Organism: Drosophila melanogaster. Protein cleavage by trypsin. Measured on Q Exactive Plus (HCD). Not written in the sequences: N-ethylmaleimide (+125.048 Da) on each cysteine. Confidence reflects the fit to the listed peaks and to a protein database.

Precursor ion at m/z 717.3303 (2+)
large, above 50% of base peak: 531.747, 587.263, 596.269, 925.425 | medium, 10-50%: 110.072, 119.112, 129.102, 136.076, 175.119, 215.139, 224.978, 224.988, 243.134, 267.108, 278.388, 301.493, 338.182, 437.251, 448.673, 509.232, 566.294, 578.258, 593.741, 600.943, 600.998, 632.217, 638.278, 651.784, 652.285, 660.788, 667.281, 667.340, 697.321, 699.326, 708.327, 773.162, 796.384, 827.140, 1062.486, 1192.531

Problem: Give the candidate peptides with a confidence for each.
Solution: IEEHEETEVYR
ID confidence: almost certain, 99%

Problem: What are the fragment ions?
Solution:
  110.07 Imm-H
  136.08 Imm-Y
  175.12 y1+
  215.14 a2+
  243.13 b2+
  267.11 internal EH
  338.18 y2+
  437.25 y3+
  509.23 b4+
  531.75 y8++
  566.29 y4+
  587.26 y9-H2O++
  596.27 y9++
  638.28 b5+
  651.78 y10-H2O++
  652.29 y10-H2O++ isotope
  660.79 y10++
  667.34 y5+
  708.33 precursor-H2O++
  796.38 y6+
  925.43 y7+
  1062.49 y8+

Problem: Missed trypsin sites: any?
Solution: None were missed.

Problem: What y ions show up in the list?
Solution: y1, y2, y3, y4, y5, y6, y7, y8, y9 and y10.

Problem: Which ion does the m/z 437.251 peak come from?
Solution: The identity of the m/z 437.251 peak is y3+: the last 3 residues (VYR), charge 1+.

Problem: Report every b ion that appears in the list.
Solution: b2, b4 and b5.